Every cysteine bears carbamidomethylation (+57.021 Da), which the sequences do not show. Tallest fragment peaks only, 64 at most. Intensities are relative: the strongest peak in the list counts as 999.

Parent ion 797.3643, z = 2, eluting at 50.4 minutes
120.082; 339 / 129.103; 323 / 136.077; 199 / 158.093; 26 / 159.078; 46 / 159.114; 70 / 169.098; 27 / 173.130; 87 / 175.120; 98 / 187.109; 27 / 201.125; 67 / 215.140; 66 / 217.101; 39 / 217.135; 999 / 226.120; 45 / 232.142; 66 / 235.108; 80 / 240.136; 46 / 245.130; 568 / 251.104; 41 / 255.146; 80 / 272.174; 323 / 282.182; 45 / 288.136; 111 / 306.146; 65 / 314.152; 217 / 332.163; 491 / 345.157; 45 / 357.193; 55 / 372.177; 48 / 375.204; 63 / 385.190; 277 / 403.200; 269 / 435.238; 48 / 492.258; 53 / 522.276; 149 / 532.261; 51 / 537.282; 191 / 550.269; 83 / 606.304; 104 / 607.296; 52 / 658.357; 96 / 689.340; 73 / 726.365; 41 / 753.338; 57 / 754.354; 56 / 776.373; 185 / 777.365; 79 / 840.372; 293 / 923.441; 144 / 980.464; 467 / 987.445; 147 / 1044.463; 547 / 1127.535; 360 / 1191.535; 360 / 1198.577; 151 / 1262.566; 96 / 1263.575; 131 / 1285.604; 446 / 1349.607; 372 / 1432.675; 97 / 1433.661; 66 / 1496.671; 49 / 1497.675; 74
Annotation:
175.120,y1 +R
272.174,y2 +P
435.238,y3 +Y
492.258,y4 +G
606.304,y5 +N
753.338,y6 +M(ox)
840.372,y7 +S
987.445,y8 +F
1044.463,y9 +G
1191.535,y10 +F
1262.566,y11 +A
1349.607,y12 +S
1496.671,y13 +F
245.130,b2 +PF
332.163,b3 +S
403.200,b4 +A
550.269,b5 +F
607.296,b6 +G
754.354,b7 +F
158.093,y1-NH3
255.146,y2-NH3
689.340,y6-CH4SO
776.373,y7-CH4SO
923.441,y8-CH4SO
980.464,y9-CH4SO
1127.535,y10-CH4SO
1198.577,y11-CH4SO
1285.604,y12-CH4SO
1432.675,y13-CH4SO
314.152,b3-H2O
385.190,b4-H2O
532.261,b5-H2O
217.135,a2
375.204,a4
522.276,a5
726.365,a7
159.078,int(SA)
217.101,int(FS-H2O)
235.108,int(FS)
288.136,int(FSA-H2O)
306.146,int(FSA)
120.082,imm. F
136.077,imm. Y
1263.575,y11 isotope
1497.675,y13 isotope
Peptide matches:
  PFSAFGFSM(ox)NGYPR 0.99
PTMs: oxidation on M9
Explained intensity: 86%
Bonds covered: 13 of 13
Protein: DnaJ homolog subfamily B member 4 (DNAJB4, Q9UDY4)
Position in protein: 131-144
Protein's organism: Homo sapiens
Order not shown by the fragments: none

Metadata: The sample was taken from Homo sapiens. Ions fragmented via HCD.